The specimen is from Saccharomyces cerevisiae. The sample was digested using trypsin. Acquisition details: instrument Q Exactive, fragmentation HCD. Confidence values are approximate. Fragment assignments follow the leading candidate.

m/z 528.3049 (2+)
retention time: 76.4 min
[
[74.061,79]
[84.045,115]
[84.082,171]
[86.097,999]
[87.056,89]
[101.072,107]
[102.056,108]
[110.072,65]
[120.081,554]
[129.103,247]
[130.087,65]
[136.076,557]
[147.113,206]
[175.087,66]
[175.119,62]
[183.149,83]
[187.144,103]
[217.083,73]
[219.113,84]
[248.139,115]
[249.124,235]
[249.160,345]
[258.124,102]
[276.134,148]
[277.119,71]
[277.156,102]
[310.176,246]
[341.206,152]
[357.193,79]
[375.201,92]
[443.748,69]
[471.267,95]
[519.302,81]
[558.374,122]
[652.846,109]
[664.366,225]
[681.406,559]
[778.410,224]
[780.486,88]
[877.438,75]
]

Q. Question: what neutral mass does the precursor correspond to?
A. The m/z less the proton mass (1.00728), all multiplied by 2, is 1054.595 Da.

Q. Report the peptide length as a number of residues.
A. 9 residues in total.

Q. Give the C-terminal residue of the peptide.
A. Arginine, written R.

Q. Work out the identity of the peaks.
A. 84.045 = imm Q-NH3; 86.097 = imm L/I; 101.072 = a1; 120.081 = imm F; 175.119 = y1; 248.139 = a2; 258.124 = b2-H2O; 276.134 = b2; 341.206 = y6^2; 357.193 = b3-H2O; 375.201 = b3; 471.267 = y4; 519.302 = prec-H2O^2; 681.406 = y6

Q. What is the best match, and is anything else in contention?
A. QFVPIAPQR (prob. 95%)

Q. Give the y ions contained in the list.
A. y1, y4 and y6.

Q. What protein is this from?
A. E3 ubiquitin-protein ligase listerin (RKR1, Q04781), residues 1015 to 1023.